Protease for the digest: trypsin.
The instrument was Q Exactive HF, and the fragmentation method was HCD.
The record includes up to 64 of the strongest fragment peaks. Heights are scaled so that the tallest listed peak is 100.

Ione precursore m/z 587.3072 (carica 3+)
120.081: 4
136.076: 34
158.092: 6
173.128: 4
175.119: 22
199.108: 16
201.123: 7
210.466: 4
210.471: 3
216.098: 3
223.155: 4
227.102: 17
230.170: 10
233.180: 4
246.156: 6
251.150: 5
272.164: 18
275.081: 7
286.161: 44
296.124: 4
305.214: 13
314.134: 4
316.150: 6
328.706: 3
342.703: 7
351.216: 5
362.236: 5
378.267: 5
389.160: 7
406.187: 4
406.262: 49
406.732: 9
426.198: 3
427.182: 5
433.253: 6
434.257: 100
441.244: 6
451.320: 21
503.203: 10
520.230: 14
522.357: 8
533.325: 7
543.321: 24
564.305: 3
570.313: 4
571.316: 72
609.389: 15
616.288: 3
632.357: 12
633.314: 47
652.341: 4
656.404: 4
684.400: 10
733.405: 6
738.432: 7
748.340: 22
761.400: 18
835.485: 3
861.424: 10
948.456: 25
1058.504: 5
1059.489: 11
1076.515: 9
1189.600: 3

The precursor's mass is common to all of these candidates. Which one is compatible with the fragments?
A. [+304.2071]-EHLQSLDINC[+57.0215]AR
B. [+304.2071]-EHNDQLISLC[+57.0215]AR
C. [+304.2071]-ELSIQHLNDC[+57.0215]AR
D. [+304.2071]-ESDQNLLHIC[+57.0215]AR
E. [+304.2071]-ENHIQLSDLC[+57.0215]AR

A
Ion matches (b and y): 17 for A, 7 for B, 5 for C, 4 for D and 4 for E.

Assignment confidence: very high
Peaks accounted for:
y1-NH3	158.092
internal SL-CO	173.128
y1	175.119
internal SL	201.123
internal QS	216.098
internal HL-CO	223.155
y2	246.156
internal HL	251.150
internal NC[+57.0215]	275.081
b2^2+	286.161
cleaved tag	305.214
internal SLD	316.150
b3^2+	342.703
y3-NH3	389.160
y3	406.187
a1	406.262
b4^2+	406.732
b1	434.257
b5-H2O^2+	441.244
y4-NH3	503.203
y4	520.230
a2	543.321
b7^2+	564.305
b2	571.316
y5-NH3	616.288
y5	633.314
a3	656.404
b3	684.400
y6	748.340
y7	861.424
y8	948.456
y9-H2O	1058.504
y9-NH3	1059.489
y9	1076.515
y10	1189.600